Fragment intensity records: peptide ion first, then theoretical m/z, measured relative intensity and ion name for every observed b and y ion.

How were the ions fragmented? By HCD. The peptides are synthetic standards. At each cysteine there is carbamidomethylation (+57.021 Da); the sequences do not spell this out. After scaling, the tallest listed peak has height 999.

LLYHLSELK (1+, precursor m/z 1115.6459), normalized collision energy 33
147.113 30 y1
227.175 60 b2
260.197 80 y2
389.239 20 y3
390.239 60 b3
476.271 290 y4
527.298 999 b4
589.356 370 y5
640.382 799 b5
726.414 500 y6
727.414 330 b6
856.456 669 b7
889.478 280 y7
969.540 430 b8
1002.562 50 y8

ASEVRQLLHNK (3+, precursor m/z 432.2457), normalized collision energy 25
131.081 200 y2(2+)
147.113 20 y1
159.076 200 b2
199.611 10 y3(2+)
256.153 10 y4(2+)
261.156 110 y2
288.119 20 b3
336.177 30 b6(2+)
392.719 20 b7(2+)
398.215 120 y3
454.775 80 y7(2+)
504.309 350 y8(2+)
511.299 80 y4
517.791 20 b9(2+)
568.830 819 y9(2+)
574.812 20 b10(2+)
612.346 999 y10(2+)
624.383 10 y5
671.347 20 b6
784.431 20 b7

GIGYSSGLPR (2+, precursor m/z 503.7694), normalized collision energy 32
171.113 210 b2
175.119 50 y1
228.134 130 b3
272.172 90 y2
385.256 10 y3
442.277 110 y4
529.309 210 y5
616.341 669 y6
779.405 140 y7
836.426 999 y8

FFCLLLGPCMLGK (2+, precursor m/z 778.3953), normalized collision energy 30
147.113 20 y1
204.134 130 y2
295.144 140 b2
317.218 80 y3
448.259 50 y4
455.175 440 b3
568.259 130 b4
608.289 20 y5
681.343 110 b5
705.342 290 y6
762.364 999 y7
875.448 589 y8
988.532 340 y9
1101.616 170 y10
1261.646 160 y11

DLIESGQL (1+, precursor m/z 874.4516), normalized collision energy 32
229.118 999 b2
260.160 140 y2
317.182 80 y3
342.202 679 b3
404.214 130 y4
471.245 280 b4
533.257 110 y5
558.277 130 b5
615.298 60 b6

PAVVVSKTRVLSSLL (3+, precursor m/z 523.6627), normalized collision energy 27
132.102 999 y1
169.097 310 b2
245.186 170 y2
268.166 370 b3
332.218 10 y3
367.234 320 b4
419.250 20 y4
466.302 170 b5
469.793 40 b9(2+)
519.327 60 b10(2+)
552.343 20 y10(2+)
553.334 50 b6
575.869 100 b11(2+)
601.877 30 y11(2+)
619.385 90 b12(2+)
651.411 60 y12(2+)
662.901 759 b13(2+)
700.945 130 y13(2+)
719.443 480 b14(2+)
736.464 100 y14(2+)
888.551 20 y8
1103.678 10 y10

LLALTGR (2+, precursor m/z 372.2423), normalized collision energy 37
175.119 290 y1
227.175 240 b2
232.140 80 y2
298.213 30 b3
333.188 210 y3
446.272 270 y4
517.309 999 y5
630.393 200 y6

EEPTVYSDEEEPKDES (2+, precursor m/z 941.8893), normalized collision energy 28
259.092 180 b2
356.145 20 b3
457.193 50 b4
478.214 40 y4
556.261 100 b5
575.267 919 y5
704.310 90 y6
719.325 50 b6
806.357 10 b7
812.847 999 y14(2+)
833.352 80 y7
921.384 50 b8
962.395 90 y8
1050.426 160 b9
1077.422 130 y9
1164.454 410 y10
1179.469 10 b10
1308.511 30 b11
1327.517 689 y11
1426.586 140 y12
1527.633 50 y13
1624.686 110 y14

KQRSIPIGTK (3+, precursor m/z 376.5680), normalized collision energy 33
147.113 655 y1
248.160 312 y2
250.651 156 b4(2+)
258.163 343 y5(2+)
305.182 999 y3
307.193 156 b5(2+)
355.719 156 b6(2+)
412.261 31 b7(2+)
413.262 62 b3
418.266 500 y4
436.272 62 y8(2+)
491.296 125 b9(2+)
500.294 531 b4
515.319 780 y5
613.378 312 b5
880.536 62 b8

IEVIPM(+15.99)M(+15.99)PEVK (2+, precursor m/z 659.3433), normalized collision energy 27
147.113 10 y1
243.134 440 b2
246.181 10 y2
342.202 669 b3
432.204 210 y7(2+)
455.286 100 b4
472.277 20 y4
488.746 50 y8(2+)
619.312 10 y5
766.347 20 y6
863.400 999 y7
976.484 130 y8
1075.553 130 y9

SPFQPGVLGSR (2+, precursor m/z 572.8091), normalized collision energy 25
185.092 90 b2
319.172 30 y3
332.160 110 b3
343.203 50 y7(2+)
407.233 20 y8(2+)
432.257 50 y4
460.219 360 b4
480.767 30 y9(2+)
529.293 120 y10(2+)
588.346 40 y6
685.399 999 y7
713.362 10 b7
813.458 130 y8
960.526 100 y9

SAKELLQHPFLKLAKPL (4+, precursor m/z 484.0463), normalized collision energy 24
229.155 749 y2
271.189 500 y5(2+)
428.287 250 y4
454.253 250 b8(2+)
513.839 999 y9(2+)
541.371 500 y5
582.369 500 y10(2+)
592.370 500 y15(3+)
632.856 500 b11(2+)

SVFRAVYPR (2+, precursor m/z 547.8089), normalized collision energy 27
175.119 440 y1
187.108 400 b2
272.172 390 y2
334.176 50 b3
435.235 360 y3
454.759 130 y7(2+)
460.753 40 b8(2+)
490.277 260 b4
534.303 280 y4
605.341 669 y5
660.383 300 b6
823.446 999 b7
920.499 220 b8

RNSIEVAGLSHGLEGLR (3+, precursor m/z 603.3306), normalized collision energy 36
175.119 260 y1
236.137 10 b4(2+)
288.203 10 y2
300.659 30 b5(2+)
345.224 190 y3
350.193 50 b6(2+)
358.183 40 b3
385.711 60 b7(2+)
391.219 420 y7(2+)
414.222 40 b8(2+)
434.735 130 y8(2+)
471.267 90 b4
474.267 120 y4
491.277 20 y9(2+)
514.280 10 b10(2+)
519.788 30 y10(2+)
555.307 30 y11(2+)
582.810 40 b11(2+)
587.351 160 y5
600.310 450 b5
604.841 20 y12(2+)
611.320 110 b12(2+)
644.373 999 y6
667.862 30 b13(2+)
699.378 250 b6
732.384 50 b14(2+)
760.894 30 b15(2+)
770.416 100 b7
781.432 300 y7
827.437 539 b8
868.464 320 y8
940.521 130 b9
981.548 40 y9
1027.553 250 b10
1038.569 110 y10
1109.606 70 y11